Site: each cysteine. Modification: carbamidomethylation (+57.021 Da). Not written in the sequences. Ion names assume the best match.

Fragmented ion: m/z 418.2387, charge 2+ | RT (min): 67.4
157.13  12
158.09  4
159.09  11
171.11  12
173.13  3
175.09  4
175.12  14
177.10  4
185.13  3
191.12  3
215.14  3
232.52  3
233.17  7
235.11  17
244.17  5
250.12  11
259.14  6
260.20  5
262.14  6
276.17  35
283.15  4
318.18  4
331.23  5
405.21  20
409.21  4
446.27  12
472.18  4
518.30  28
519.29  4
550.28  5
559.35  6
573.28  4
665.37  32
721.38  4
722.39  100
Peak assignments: y1 +R (175.12), y2 +T (276.17), y3 +E (405.21), y4 +L (518.30), y5 +F (665.37), y6 +G (722.39), b2 +IG (171.11), b3 +F (318.18), y1-NH3 (158.09), y2-NH3 (259.14)
Call: IGFLETR (prob. 99%)
Modifications: none | Explained intensity: 63% | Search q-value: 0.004 | Measured neutral mass: 834.463 Da | Order not fixed by the main ion series: none

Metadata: Log-phase biomass pooled from duplicate cultures; SDS/HEPES lysis, DTT/iodoacetamide, magnetic bead (SP3-like) cleanup, overnight trypsin digestion; reverse-phase LC-MS/MS on a Q Exactive, technical triplicate injections, spectral counting. Conditions of this sample: organism: Thalassiosira pseudonana; strain: CCMP1335; material: whole cells; treatment: cobalt added (no zinc); time: log phase; medium: EDTA-buffered trace metal seawater medium. Proteins were cut into peptides with trypsin. Run on Q Exactive.